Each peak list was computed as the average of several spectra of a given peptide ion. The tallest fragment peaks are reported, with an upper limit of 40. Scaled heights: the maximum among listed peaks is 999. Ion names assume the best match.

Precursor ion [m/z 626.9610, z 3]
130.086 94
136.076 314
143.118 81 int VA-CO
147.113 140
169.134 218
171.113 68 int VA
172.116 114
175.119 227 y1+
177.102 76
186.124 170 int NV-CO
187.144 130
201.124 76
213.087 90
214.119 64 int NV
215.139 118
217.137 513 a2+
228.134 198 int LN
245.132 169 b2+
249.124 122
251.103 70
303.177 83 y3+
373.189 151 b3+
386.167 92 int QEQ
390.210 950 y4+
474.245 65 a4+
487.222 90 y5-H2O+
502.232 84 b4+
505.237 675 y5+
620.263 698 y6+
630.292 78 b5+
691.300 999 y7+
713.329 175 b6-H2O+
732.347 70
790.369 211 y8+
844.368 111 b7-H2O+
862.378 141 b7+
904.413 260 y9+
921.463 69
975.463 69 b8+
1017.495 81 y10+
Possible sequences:
1) MIQEQTMLNVADN[Deamidated]SGAR: confident
Backbone bonds with an ion: 13 of 16
Order not shown by the fragments: M1-I2, T6-M7, G15-A16

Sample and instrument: In terms of species, the sample is from Escherichia coli. Fragmented by HCD.